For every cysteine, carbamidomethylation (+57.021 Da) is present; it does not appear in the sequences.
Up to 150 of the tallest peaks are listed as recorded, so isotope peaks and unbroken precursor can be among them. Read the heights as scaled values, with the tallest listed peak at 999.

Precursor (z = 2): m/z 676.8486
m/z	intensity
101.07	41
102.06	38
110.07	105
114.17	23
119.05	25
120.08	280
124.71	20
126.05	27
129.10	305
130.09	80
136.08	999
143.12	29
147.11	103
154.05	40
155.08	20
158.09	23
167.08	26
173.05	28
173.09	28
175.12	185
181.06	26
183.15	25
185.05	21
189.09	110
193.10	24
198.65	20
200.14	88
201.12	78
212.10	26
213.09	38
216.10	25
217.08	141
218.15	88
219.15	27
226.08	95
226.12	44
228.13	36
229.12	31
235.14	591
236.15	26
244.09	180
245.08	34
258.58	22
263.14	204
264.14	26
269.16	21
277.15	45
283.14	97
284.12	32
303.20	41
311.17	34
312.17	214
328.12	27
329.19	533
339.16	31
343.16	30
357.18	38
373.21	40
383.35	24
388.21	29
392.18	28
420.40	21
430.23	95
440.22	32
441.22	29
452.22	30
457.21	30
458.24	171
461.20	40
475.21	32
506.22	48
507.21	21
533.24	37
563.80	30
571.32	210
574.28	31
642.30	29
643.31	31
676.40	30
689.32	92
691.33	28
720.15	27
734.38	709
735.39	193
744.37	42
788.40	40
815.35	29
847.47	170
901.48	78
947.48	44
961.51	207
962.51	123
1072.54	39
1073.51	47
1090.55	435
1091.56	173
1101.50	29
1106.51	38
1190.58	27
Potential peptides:
1) YVENIYIEPGR, probability 99%
Modified residues: none | Chemical formula: C62H93N15O19 | Explained intensity: 66% | Bond coverage: 8 of 10 | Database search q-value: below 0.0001 | Species: Mytilus edulis | Neutral mass: 1351.683 Da | Stretches of unproven order: Y1-V2, P9-G10
Identified fragments:
immonium E	102.06
immonium Y	136.08
int. PG	155.08
y1-17	158.09
y1	175.12
int. NI-28	200.14
int. VE-28	201.12
int. EN-28	216.10
int. EN-18	226.08
int. NI	228.13
int. VE	229.12
a2	235.14
a2+i	236.15
int. EN	244.09
b2	263.14
b2+i	264.14
y5-18^2	277.15
int. EPG	284.12
y3-17	312.17
y3	329.19
int. ENI-18	339.16
int. VEN	343.16
int. ENI	357.18
b3	392.18
y4-18	440.22
y4	458.24
b4	506.22
y5	571.32
y6	734.38
y6+i	735.39
y7	847.47
y8	961.51
y8+i	962.51
y9-18	1072.54
y9	1090.55
y9+i	1091.56

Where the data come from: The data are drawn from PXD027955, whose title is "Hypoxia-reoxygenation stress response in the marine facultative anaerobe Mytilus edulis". Origin (species): Mytilus edulis. Conditions of this sample: material: digestive gland mitochondria; extract: phosphoprotein enrichment; treatment: normoxic control. The protease used was trypsin. Mass spectrometer: Q Exactive.